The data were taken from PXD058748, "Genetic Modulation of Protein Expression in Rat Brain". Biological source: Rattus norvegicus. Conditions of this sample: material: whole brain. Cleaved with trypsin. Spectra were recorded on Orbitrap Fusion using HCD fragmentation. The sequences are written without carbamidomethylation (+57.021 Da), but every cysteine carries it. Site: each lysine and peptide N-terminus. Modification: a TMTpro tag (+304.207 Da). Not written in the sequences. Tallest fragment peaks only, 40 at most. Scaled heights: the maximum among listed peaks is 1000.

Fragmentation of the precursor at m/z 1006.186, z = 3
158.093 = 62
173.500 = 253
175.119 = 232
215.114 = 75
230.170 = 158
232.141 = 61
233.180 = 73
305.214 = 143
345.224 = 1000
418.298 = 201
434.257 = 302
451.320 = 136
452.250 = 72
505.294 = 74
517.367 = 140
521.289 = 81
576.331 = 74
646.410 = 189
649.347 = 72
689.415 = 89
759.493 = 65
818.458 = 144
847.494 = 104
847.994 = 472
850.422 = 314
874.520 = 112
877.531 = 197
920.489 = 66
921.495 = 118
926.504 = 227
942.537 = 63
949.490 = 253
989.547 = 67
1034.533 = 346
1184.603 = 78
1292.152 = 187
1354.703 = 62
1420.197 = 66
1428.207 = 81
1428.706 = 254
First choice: ESQGSGVPMSGPNLSTTRPIQQDLGR (strong)
Mods: only the fixed ones; Explained intensity: 54%; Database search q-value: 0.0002
Assigned peaks: y1-NH3 158.093; y1 175.119; y2-NH3 215.114; y2 232.141; intact tag 305.214; y3 345.224; b1 434.257; b2 521.289; b3 649.347; b6 850.422; y17(2+) 920.489; a7 921.495; y8 926.504; b7 949.490; y19(2+) 1034.533; y23(2+) 1184.603; y25(2+) 1292.152; y12-NH3 1354.703